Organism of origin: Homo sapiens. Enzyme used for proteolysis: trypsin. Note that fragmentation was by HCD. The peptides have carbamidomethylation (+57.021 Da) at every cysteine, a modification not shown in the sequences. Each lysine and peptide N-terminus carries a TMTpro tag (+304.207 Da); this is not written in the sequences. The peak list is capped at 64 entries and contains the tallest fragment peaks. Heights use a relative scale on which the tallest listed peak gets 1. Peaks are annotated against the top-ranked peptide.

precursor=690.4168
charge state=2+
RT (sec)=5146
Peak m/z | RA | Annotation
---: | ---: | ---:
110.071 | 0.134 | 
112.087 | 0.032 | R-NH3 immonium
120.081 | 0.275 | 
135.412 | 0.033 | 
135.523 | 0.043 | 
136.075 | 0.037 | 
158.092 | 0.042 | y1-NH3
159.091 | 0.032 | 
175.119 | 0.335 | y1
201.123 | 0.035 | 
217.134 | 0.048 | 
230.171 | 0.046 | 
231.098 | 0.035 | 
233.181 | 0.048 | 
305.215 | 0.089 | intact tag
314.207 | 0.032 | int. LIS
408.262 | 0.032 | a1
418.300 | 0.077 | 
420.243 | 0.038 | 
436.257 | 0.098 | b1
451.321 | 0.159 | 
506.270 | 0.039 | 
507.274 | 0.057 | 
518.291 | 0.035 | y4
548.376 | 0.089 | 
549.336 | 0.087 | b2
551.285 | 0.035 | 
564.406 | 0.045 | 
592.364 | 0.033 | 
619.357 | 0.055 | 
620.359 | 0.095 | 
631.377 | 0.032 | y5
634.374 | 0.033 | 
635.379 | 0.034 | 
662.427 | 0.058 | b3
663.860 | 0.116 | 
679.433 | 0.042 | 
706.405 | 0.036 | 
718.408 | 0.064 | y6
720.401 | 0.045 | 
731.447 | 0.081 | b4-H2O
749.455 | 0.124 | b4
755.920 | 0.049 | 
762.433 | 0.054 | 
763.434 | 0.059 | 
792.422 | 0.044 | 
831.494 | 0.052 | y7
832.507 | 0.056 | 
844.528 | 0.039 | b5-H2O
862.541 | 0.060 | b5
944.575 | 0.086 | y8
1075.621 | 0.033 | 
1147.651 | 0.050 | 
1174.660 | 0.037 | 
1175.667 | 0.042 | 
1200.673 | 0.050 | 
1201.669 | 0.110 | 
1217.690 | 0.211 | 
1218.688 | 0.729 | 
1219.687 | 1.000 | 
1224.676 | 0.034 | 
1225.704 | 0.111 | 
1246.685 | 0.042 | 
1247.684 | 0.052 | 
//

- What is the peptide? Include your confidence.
  1) MLISILTER, probability 99%